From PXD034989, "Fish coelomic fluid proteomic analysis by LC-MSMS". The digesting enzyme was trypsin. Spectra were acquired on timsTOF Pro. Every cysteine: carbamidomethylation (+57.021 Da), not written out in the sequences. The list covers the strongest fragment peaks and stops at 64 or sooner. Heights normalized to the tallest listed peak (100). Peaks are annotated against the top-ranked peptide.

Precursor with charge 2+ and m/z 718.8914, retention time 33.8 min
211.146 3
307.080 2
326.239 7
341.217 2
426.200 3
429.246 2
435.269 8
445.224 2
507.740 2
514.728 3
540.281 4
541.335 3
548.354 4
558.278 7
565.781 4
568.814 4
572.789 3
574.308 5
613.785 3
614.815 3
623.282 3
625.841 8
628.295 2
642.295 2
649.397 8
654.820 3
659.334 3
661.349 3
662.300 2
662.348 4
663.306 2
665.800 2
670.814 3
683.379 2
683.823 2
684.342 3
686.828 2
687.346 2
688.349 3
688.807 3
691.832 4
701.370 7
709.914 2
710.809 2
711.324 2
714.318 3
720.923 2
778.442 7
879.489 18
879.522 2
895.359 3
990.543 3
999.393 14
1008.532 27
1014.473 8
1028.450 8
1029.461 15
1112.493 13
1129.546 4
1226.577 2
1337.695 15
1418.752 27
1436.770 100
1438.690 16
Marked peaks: 429.246 -> b4; 435.269 -> y3; 445.224 -> b8++; 540.281 -> b5-H2O; 548.354 -> y4; 558.278 -> b5; 568.814 -> y9++; 625.841 -> y10++; 649.397 -> y5; 659.334 -> b6; 778.442 -> y6; 879.489 -> y7; 1008.532 -> y8; 1337.695 -> y11; 1436.770 -> precursor
Top candidate: VSNKETETIIFR
Confidence: 99%
Other possibilities: -
Bond coverage: 9 of 11 | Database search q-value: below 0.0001 | Residues the ladder does not order: I10-R12